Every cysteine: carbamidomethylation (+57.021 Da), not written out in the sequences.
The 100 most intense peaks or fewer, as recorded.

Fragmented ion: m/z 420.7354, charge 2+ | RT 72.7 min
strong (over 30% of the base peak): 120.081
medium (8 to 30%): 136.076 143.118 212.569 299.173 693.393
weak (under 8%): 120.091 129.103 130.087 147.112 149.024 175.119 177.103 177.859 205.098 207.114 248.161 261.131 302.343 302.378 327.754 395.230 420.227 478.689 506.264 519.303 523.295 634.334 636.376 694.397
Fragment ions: imm(F) = 120.081, y1-H2O = 129.103, y1-NH3 = 130.087, y1 = 147.112, a2 = 177.103, b2 = 205.098, y2 = 248.161, int GLQ = 299.173, y3 = 395.230, y4-NH3 = 506.264, y4 = 523.295, y5 = 636.376, y6 = 693.393, y6 iso1 = 694.397
Peptide candidates:
  FGLQFTK (confidence 99%)
Formula: C41H61N9O10
Calculated mass: 839.4541 Da
Explained intensity: 62%
Backbone bonds with an ion: 6 of 6
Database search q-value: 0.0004
Protein: Phosphatidylethanolamine N-methyltransferase (CHO2, P05374)
Protein positions: 79-85
Order not shown by the fragments: none

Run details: Sample: Saccharomyces cerevisiae. Recorded for this sample: material: isolated mitochondria; extract: digitonin-solubilised protein complexes, blue native gel slice; fraction: gel slice 113. Digestion was done with trypsin. The mass spectrometer was Orbitrap Exploris 480.